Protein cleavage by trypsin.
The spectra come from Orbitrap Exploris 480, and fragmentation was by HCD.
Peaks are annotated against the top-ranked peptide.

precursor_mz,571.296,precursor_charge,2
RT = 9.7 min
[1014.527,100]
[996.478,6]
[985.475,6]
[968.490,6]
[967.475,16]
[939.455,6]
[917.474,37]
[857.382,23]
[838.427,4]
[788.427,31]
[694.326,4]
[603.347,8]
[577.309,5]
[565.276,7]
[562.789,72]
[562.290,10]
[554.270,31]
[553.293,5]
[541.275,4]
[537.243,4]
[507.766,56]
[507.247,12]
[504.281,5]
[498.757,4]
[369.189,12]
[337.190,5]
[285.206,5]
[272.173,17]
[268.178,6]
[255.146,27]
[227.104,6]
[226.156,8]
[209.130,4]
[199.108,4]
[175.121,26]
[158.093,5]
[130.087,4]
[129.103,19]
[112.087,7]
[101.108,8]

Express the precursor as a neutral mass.
Neutral mass = 2 × (m/z − 1.00728) = 1140.577 Da.

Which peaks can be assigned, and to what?
y1 +R 175.121
y5 565.276
y6 +E 694.326
y7 +Y 857.382
y8(2+) +R 507.247
b2 +KR 285.206
b4 +YE 577.309
b7 +FGG 838.427
b8 +E 967.475
y1-17 158.093
y8-17 996.478
b2-17 268.178
a1 101.108
parent-18(2+) 562.290
parent-17(2+) 562.789
imm. R-17 112.087

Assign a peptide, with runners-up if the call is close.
{"KRYEFGGER": "confident, 99%"}

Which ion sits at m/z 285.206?
At m/z 285.206 the ion is b2, which denotes the first 2 residues (KR), charge 1+.